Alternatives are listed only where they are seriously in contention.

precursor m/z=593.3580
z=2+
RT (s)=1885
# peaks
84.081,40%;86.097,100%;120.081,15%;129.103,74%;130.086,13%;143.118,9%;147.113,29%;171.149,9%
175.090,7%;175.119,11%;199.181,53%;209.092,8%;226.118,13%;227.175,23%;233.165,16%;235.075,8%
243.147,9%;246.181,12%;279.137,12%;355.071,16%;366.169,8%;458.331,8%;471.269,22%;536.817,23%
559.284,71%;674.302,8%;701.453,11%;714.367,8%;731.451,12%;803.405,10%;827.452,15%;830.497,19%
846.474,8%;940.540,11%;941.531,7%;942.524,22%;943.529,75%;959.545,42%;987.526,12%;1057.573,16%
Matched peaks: 84.081: K-NH3 immonium, 86.097: L/I immonium, 129.103: y1-H2O, 130.086: y1-NH3, 147.113: y1, 199.181: a2, 227.175: b2, 246.181: y2, 458.331: y4, 471.269: y8-H2O++, 536.817: y9++, 701.453: y6, 827.452: b7, 830.497: y7, 940.540: b8, 941.531: y8-H2O, 942.524: y8-NH3, 959.545: y8
Proposed sequence: LLEEKDVLVK (confidence 99%)
Explained intensity: 59% | Backbone bonds with an ion: 8 of 9 | Protein: Monothiol glutaredoxin-5, mitochondrial (SMACR_04488, A0A8S9A1R8) | Position in protein: 139-148 | Organism: Sordaria macrospora | Residues whose order the peaks leave open: K5-D6

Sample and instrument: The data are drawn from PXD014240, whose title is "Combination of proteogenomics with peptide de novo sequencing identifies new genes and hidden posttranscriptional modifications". The sample originates from Sordaria macrospora. Sample details: strain: R19027 (wild type); genotype: wild type; genome: PRJNA391581; material: mycelium; time: 7 days; medium: BMM liquid medium; method: trypsin digestion, pH 8. Digestion of the proteins employed trypsin.